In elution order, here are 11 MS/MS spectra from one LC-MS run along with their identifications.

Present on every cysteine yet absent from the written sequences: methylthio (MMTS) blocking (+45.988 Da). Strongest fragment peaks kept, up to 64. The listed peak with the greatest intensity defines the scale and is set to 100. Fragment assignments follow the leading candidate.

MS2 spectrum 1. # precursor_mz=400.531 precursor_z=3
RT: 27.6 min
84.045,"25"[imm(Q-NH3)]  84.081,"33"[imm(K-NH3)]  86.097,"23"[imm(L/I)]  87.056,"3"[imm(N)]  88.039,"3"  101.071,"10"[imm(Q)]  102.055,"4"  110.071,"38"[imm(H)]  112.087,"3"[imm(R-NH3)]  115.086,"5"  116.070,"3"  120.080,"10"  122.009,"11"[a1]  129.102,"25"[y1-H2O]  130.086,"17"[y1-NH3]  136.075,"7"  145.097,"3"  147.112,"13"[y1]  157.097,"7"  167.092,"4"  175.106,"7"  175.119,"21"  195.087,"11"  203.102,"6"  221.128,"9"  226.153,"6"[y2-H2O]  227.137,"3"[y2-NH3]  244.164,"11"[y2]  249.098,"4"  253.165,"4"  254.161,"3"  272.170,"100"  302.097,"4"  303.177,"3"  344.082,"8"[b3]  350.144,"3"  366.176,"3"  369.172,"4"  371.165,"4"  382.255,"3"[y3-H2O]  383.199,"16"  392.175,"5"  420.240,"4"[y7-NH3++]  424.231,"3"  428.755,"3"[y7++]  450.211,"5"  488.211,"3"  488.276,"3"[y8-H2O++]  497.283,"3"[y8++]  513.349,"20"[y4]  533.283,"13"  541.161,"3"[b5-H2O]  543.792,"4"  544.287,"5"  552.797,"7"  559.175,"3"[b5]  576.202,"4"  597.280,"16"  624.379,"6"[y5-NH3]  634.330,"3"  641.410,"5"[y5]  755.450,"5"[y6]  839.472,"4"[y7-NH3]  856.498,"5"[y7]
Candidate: CGHTNQLRPK [99%]

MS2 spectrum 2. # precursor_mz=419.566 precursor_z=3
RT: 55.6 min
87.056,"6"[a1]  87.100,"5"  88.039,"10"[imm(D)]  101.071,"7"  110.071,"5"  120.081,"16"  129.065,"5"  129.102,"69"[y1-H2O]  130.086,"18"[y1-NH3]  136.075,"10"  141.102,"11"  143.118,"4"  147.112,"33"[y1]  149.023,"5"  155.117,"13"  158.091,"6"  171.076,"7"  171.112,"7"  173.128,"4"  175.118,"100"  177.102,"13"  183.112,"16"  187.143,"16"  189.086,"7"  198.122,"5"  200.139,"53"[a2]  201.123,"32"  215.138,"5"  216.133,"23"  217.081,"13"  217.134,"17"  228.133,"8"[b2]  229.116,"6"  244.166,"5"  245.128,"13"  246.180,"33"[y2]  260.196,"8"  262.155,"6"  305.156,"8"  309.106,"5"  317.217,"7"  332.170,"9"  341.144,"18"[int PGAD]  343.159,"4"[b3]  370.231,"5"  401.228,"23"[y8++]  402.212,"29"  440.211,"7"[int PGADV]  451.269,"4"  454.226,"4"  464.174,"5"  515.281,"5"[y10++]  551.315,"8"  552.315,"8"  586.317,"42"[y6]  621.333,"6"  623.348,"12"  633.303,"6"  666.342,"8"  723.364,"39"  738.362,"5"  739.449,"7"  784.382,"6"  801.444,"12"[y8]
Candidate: NIDISKPGADVK [99%]

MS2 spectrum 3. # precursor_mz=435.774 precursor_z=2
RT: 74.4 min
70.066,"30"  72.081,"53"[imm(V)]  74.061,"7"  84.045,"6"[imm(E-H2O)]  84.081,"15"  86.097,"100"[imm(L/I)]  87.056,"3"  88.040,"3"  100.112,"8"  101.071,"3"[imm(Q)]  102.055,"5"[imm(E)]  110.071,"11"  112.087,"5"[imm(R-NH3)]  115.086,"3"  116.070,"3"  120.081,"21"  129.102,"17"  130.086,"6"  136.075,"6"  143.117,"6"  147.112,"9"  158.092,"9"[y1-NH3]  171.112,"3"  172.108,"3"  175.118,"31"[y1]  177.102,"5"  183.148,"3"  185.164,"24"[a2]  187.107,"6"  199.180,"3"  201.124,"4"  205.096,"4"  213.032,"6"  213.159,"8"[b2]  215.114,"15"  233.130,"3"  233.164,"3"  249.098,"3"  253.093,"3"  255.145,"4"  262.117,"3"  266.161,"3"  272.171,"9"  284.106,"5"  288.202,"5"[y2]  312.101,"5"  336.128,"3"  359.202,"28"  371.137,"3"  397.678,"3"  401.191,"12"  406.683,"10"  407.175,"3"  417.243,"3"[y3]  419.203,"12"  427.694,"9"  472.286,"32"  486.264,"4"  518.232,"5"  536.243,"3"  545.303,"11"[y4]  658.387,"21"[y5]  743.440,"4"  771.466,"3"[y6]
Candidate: VIIQELR [99%]

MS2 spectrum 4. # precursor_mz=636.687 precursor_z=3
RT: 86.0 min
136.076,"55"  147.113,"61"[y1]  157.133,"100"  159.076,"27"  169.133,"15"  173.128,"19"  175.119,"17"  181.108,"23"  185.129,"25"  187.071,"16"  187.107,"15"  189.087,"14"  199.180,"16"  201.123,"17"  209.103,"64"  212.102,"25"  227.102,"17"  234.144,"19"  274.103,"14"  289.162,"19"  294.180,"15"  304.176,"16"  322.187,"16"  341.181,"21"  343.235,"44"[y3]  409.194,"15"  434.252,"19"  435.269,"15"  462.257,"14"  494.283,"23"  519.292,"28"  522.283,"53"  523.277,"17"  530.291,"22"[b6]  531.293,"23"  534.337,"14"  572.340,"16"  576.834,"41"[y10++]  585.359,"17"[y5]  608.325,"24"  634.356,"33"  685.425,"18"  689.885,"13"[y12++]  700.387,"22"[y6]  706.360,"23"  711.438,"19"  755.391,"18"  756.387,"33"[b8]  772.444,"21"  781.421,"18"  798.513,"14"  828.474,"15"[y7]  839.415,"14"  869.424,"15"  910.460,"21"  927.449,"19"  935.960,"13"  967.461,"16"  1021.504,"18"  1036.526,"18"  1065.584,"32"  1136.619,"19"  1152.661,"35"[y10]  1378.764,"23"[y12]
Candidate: KAAASTPEPNLKDLEPVK [90%]
Probably mixed in: DRHLPSYQEFPDKFK, 3+, precursor 636.32. Ions: 294.18 y2 | 409.19 b3 | 634.36 y5 | 706.36 b6 | 781.42 y6 | 869.42 b7 | 910.46 y7

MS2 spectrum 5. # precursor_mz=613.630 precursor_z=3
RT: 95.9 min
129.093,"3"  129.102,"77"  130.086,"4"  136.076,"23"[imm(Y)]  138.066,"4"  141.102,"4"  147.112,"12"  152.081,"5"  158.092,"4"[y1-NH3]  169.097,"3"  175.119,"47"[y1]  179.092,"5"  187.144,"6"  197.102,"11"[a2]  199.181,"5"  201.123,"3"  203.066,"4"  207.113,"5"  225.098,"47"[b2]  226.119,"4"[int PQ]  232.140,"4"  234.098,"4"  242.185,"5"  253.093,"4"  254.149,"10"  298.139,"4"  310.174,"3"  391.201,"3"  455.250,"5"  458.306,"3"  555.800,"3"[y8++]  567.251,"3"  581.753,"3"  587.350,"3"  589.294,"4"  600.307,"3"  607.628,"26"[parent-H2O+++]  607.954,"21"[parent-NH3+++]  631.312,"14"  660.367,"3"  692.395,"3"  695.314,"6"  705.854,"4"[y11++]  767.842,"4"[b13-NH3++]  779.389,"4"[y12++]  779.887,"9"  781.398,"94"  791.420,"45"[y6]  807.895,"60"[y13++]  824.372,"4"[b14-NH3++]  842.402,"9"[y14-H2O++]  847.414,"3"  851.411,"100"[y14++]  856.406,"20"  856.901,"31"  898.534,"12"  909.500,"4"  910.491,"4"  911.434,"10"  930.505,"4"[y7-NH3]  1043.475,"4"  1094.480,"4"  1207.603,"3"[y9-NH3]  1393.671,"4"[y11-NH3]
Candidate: HSGFGENYRPQMFIR [99%]

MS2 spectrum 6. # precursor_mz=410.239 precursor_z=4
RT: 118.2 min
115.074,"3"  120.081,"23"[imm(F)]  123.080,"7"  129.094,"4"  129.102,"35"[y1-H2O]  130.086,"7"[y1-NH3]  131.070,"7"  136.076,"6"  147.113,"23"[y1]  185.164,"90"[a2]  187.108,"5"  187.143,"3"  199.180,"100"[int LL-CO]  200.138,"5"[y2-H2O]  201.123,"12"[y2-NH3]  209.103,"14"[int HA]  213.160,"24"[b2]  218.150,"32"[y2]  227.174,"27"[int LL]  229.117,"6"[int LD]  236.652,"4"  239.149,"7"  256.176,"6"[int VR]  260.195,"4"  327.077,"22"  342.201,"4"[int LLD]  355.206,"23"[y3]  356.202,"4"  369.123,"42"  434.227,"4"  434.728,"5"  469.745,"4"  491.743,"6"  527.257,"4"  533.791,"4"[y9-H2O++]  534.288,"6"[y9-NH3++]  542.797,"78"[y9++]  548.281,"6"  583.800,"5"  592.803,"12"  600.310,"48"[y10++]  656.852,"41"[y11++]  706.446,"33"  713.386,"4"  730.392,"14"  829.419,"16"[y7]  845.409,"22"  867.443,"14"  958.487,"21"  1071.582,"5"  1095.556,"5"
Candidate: VLLLDVRPFTEHAK [99%]

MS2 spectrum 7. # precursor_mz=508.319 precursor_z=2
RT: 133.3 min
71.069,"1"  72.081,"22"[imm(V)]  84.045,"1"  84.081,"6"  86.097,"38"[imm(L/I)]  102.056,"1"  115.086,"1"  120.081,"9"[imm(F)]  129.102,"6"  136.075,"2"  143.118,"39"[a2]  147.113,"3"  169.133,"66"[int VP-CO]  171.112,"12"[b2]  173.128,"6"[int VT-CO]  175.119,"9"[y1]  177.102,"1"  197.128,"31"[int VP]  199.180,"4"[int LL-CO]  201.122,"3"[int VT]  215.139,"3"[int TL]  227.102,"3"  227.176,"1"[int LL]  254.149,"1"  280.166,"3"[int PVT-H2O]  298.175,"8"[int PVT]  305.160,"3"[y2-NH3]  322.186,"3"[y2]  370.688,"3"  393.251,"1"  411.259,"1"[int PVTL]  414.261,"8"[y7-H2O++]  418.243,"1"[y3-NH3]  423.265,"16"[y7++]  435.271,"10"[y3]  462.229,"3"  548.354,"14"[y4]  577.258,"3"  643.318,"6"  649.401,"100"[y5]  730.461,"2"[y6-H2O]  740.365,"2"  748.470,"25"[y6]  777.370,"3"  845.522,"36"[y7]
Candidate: AVPVTLLFR [99%]

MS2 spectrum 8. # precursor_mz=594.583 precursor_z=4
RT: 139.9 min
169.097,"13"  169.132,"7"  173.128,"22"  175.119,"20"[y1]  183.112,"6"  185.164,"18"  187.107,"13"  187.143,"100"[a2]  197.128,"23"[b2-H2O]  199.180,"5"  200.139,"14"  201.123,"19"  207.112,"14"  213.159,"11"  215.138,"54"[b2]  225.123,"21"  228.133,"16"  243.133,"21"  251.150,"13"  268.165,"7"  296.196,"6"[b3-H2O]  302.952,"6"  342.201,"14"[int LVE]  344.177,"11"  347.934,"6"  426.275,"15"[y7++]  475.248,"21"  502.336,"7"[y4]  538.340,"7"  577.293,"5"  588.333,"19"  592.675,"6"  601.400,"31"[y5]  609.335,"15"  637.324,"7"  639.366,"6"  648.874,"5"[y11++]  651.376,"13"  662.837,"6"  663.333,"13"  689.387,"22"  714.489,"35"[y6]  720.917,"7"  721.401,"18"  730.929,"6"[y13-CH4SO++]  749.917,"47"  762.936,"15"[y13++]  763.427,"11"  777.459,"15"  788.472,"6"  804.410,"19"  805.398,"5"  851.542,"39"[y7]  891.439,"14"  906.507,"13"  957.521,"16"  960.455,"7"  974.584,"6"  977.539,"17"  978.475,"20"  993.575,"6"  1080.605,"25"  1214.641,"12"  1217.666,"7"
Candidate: LTVTDAHLVEGM(ox)QLHLVLTLR [90%]

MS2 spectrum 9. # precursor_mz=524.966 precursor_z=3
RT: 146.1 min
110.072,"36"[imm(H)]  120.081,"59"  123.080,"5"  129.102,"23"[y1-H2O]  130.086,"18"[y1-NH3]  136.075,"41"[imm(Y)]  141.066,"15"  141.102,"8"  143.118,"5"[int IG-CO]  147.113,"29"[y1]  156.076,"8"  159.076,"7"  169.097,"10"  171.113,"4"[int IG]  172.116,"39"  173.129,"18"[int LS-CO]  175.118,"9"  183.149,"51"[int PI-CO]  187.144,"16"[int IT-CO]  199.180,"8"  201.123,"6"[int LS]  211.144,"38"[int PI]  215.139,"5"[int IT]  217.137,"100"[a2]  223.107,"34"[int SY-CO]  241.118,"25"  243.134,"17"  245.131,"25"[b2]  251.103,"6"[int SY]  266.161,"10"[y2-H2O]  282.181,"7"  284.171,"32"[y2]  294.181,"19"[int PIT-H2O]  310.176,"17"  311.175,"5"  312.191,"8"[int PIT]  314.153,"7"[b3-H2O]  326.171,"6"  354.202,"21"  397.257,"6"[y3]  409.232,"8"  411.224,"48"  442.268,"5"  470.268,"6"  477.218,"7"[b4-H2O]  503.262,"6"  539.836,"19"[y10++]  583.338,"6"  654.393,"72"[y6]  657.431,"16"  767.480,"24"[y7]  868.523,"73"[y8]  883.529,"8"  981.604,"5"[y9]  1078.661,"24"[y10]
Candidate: MLSYPITIGSLLHK [99%]

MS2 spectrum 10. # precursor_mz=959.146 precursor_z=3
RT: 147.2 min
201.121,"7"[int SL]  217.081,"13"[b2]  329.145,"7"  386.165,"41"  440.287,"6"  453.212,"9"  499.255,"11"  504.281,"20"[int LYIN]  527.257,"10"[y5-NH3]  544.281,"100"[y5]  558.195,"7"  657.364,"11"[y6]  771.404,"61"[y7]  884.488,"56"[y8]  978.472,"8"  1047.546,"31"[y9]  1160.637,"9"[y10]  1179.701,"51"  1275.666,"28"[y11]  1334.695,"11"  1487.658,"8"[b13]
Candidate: SEYSLTQHLANNEIDLYINLPSANR [90%]

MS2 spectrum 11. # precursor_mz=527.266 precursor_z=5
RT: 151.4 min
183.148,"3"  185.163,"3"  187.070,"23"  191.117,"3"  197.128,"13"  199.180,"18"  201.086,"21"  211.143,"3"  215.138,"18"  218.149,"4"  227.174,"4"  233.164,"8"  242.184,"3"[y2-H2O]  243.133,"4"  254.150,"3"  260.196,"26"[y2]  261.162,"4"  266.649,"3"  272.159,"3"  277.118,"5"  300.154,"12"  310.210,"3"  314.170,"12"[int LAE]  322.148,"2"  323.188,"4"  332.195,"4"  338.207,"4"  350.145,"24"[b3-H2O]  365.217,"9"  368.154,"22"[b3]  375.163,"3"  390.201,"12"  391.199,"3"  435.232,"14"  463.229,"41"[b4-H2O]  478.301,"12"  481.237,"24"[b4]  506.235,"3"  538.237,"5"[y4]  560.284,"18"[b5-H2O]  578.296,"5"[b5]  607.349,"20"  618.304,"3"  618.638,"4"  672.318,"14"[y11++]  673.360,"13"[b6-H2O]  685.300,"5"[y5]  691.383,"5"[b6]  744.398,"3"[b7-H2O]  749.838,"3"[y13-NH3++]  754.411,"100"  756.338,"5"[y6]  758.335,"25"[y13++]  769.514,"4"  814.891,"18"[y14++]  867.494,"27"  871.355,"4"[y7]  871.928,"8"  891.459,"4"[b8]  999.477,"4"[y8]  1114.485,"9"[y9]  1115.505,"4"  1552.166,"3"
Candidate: ETHIPLAEILGDTKDKDAFCELK [99%]
Probably mixed in: DAIFELFAK, 2+, precursor 527.29. Ions: 187.07 b2 | 218.15 y2 | 300.15 b3 | 365.22 y3 | 478.30 y4 | 754.41 y6 | 867.49 y7

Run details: The specimen is from Saccharomyces cerevisiae. Proteolytic enzyme: trypsin. Instrument = Q Exactive.